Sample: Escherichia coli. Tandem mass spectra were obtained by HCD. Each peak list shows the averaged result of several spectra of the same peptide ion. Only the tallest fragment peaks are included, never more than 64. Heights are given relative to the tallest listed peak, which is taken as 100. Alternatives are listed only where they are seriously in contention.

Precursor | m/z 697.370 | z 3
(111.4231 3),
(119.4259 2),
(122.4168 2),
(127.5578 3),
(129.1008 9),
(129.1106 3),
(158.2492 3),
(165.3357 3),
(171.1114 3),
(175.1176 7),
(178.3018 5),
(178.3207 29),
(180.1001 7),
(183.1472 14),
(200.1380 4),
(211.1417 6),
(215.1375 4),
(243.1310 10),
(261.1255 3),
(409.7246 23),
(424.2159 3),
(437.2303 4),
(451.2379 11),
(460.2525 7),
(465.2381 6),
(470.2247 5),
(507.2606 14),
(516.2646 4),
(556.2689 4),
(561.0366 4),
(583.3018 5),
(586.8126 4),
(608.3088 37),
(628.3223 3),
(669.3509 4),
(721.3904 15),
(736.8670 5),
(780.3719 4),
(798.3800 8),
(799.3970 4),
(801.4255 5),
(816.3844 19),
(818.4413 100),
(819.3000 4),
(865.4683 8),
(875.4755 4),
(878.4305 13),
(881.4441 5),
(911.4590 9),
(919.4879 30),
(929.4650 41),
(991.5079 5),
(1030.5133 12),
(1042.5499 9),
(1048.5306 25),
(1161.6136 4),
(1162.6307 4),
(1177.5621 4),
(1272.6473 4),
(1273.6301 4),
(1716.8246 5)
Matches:
  LM[+15.9949]AKPDGSIIETPITANFR (99%)
Calculated mass: 2089.0878 Da; Bond coverage: 11 of 18
Identified fragments:
(111.4231 3) = ?,
(119.4259 2) = ?,
(122.4168 2) = ?,
(127.5578 3) = ?,
(129.1008 9) = ?,
(129.1106 3) = immonium R,
(158.2492 3) = ?,
(165.3357 3) = ?,
(171.1114 3) = ?,
(175.1176 7) = y1+,
(178.3018 5) = ?,
(178.3207 29) = ?,
(180.1001 7) = ?,
(183.1472 14) = int. PI-CO,
(200.1380 4) = int. AK,
(211.1417 6) = int. PI,
(215.1375 4) = int. IT,
(243.1310 10) = int. IE,
(261.1255 3) = b2+,
(409.7246 23) = y7++,
(424.2159 3) = ?,
(437.2303 4) = ?,
(451.2379 11) = y8-H2O++,
(460.2525 7) = b4+,
(465.2381 6) = b9++,
(470.2247 5) = int. PDGSI,
(507.2606 14) = y4+,
(516.2646 4) = ?,
(556.2689 4) = ?,
(561.0366 4) = ?,
(583.3018 5) = int. PDGSII,
(586.8126 4) = ?,
(608.3088 37) = y5+,
(628.3223 3) = ?,
(669.3509 4) = ?,
(721.3904 15) = y6+,
(736.8670 5) = ?,
(780.3719 4) = ?,
(798.3800 8) = b8-H2O+,
(799.3970 4) = b8-H2O+ isotope,
(801.4255 5) = y7-NH3+,
(816.3844 19) = b8+,
(818.4413 100) = y7+,
(819.3000 4) = ?,
(865.4683 8) = b9-CH4SO+,
(875.4755 4) = ?,
(878.4305 13) = ?,
(881.4441 5) = ?,
(911.4590 9) = b9-H2O+,
(919.4879 30) = y8+,
(929.4650 41) = b9+,
(991.5079 5) = ?,
(1030.5133 12) = y9-H2O+,
(1042.5499 9) = b10+,
(1048.5306 25) = y9+,
(1161.6136 4) = y10+,
(1162.6307 4) = y10+ isotope,
(1177.5621 4) = ?,
(1272.6473 4) = b12+,
(1273.6301 4) = b12+ isotope,
(1716.8246 5) = ?